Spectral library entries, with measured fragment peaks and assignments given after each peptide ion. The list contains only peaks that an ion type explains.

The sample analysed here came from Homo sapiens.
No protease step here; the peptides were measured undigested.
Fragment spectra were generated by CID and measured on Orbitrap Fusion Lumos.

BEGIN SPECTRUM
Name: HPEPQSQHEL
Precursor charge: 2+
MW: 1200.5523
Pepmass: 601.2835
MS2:
227.102, 6 int PE; 235.119, 30 b2; 243.133, 4 y2-H2O; 346.150, 88 b3-H2O;
398.202, 16 y3; 462.208, 18 b8-H2O²⁺; 471.215, 21 b8²⁺; 526.729, 100 b9-H2O²⁺;
532.752, 58 y9²⁺; 535.734, 90 b9²⁺; 707.311, 7 int PQSQHE; 786.350, 20 b7-H2O;
804.363, 9 b7; 838.404, 91 y7; 923.407, 8 b8-H2O; 941.419, 5 b8;
949.437, 21 y8-H2O; 967.448, 18 y8; 1064.500, 18 y9
END SPECTRUM
ID confidence: 99%